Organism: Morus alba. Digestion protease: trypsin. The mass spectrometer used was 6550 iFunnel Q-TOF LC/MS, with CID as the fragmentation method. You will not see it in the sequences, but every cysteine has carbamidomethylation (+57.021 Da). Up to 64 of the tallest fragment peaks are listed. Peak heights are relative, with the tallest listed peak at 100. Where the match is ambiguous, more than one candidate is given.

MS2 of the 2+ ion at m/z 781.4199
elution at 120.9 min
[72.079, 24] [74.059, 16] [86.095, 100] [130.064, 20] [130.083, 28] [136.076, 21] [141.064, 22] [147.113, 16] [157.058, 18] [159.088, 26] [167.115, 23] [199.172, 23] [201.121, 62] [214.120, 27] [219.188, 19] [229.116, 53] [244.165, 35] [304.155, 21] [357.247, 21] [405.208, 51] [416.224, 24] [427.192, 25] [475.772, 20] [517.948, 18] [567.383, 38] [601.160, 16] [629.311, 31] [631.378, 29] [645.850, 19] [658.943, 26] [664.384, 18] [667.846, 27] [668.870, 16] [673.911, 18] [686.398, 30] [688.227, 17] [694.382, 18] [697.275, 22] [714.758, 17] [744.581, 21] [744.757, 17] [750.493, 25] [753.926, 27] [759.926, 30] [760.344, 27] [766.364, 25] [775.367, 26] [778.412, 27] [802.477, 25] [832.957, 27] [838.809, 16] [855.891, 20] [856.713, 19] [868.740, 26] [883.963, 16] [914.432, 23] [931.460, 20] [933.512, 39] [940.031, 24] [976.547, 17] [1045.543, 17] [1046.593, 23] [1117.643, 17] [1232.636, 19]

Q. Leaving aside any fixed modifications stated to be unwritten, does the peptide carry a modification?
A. Yes. The peptide carries the following: carbamylation on K8.

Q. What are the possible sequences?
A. DLTDALMK(carb)ILTER, 0.90

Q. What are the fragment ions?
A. imm(L/I) (86.10) | a2 (201.12) | b2 (229.12) | y3 (405.21) | y7 (933.51) | b6 (629.31) | y5 (631.38) | b7 (760.34) | y6 (802.48) | y8 (1046.59) | b8-17 (914.43) | b8 (931.46) | y9 (1117.64) | imm(T) (74.06)

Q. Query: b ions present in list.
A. b2, b6, b7 and b8.